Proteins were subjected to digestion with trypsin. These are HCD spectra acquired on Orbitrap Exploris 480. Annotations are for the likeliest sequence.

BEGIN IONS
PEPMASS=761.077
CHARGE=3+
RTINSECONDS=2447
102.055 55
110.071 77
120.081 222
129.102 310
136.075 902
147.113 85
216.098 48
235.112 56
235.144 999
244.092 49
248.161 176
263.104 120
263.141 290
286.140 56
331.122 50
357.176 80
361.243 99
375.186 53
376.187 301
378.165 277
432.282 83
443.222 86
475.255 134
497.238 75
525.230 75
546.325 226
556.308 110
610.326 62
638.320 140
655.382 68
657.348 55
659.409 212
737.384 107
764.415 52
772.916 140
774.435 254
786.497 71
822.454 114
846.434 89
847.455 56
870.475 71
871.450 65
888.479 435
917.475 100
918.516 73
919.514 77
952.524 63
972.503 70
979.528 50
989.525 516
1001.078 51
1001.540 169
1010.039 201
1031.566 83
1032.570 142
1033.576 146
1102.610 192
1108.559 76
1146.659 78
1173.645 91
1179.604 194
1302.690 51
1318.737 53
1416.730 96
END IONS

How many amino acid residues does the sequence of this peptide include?
It has 20 residues.

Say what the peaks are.
y1 at 147.113, y2 at 248.161, y3 at 361.243, y4 at 432.282, y5 at 546.325, y6 at 659.409, y7 at 774.435, y8 at 888.479, y9 at 989.525, y10 at 1102.610, y11 at 1173.645, y12 at 1302.690, y13 at 1416.730, y14++ at 772.916, y15++ at 822.454, y17++ at 952.524, y18++ at 1010.039, b2 at 263.141, b3 at 378.165, b4 at 525.230, b5 at 638.320, b6 at 737.384, b8 at 979.528, b9 at 1108.559, b10 at 1179.604, y1-H2O at 129.102, y8-H2O at 870.475, y8-NH3 at 871.450, y9-NH3 at 972.503, a2 at 235.144, a4 at 497.238, a5 at 610.326, int. TN at 216.098, int. NE at 244.092, int. DF at 263.104, int. TND at 331.122, int. DFL at 376.187, int. KNEA at 443.222, int. VDFL at 475.255, E immonium at 102.055, F immonium at 120.081, Y immonium at 136.075

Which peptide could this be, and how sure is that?
#1 YVDFLVKNEALTNDINALTK, probability 0.99